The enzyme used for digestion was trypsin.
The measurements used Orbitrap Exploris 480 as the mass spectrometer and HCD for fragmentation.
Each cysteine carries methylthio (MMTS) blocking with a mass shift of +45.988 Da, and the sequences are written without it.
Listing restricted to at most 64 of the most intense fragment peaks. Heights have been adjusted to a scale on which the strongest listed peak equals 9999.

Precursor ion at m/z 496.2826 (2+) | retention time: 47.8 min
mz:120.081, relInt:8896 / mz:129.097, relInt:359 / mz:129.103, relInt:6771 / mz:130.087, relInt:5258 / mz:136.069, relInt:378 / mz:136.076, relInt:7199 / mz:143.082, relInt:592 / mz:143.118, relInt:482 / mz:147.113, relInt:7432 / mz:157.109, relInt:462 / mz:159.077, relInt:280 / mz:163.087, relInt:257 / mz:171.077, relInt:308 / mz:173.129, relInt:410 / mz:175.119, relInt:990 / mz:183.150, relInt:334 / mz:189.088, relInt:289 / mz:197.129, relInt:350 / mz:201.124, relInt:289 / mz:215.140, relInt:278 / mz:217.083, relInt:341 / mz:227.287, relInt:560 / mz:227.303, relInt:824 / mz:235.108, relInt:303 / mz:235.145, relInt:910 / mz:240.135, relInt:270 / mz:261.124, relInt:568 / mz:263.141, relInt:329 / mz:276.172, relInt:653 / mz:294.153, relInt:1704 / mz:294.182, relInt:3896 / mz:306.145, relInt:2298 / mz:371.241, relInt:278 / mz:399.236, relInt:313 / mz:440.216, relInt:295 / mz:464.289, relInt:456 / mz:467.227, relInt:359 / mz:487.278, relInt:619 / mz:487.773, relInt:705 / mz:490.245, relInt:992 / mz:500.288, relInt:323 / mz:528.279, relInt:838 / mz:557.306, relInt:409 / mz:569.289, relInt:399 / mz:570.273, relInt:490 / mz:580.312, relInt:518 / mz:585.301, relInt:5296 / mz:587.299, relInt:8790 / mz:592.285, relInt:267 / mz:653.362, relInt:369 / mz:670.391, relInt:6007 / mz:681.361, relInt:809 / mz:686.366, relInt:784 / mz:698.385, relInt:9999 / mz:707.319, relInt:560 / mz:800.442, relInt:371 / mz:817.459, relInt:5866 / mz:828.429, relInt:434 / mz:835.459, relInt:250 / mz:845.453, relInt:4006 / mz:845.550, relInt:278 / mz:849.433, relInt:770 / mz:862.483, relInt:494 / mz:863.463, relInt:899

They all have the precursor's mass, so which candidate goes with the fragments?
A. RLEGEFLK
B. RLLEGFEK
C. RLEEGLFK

Option C.

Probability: 0.99
Peak labels:
120.081	imm F
129.103	y1-H2O
130.087	y1-NH3
147.113	y1
276.172	y2-H2O
294.182	y2
371.241	a3
399.236	b3
464.289	y4
487.278	p-H2O++
487.773	p-NH3++
500.288	a4
528.279	b4
557.306	a5
585.301	b5
670.391	a6
681.361	b6-NH3
698.385	b6
817.459	a7
828.429	b7-NH3
835.459	y7
845.453	b7